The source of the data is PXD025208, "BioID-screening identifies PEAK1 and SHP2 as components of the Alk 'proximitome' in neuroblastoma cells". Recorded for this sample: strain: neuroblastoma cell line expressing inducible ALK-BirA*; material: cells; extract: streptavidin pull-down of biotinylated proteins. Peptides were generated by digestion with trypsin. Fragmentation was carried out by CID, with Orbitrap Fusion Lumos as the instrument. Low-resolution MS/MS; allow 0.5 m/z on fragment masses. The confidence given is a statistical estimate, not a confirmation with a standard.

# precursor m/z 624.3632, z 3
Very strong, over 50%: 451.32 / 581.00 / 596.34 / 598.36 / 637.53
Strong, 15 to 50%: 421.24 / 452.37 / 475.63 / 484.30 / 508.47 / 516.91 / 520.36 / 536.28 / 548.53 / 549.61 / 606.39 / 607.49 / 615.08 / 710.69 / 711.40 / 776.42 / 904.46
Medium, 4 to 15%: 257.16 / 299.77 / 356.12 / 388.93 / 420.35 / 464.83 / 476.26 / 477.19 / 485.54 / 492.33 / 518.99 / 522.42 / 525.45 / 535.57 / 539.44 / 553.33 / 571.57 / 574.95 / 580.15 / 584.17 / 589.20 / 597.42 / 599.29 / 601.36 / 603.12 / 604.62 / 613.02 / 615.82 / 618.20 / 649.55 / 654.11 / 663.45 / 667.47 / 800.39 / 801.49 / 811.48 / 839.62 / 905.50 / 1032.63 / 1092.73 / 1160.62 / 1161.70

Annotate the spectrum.
451.32 y1 +K(tmtpro), 598.36 y2 +M(ox), 299.77 y2^2, 711.40 y3 +L, 839.62 y4 +Q, 420.35 y4^2, 484.30 y5^2 +Q, 548.53 y6^2 +Q, 663.45 b3 +(tmtpro)-LMN, 776.42 b4 +I, 904.46 b5 +Q, 1032.63 b6 +Q, 516.91 b6^2, 1160.62 b7 +Q, 581.00 b7^2, 637.53 b8^2 +L, 539.44 y6-18^2, 452.37 y1 13C, 599.29 y2 13C, 905.50 b5 13C, 1161.70 b7 13C

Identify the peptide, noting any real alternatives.
(tmtpro)-LMNIQQQLM(ox)K(tmtpro) (confident)

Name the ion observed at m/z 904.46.
You are looking at b5 at m/z 904.46, which corresponds to the first 5 residues (LMNIQ), charge 1+.

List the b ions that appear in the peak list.
b3, b4, b5, b6, b7 and b8.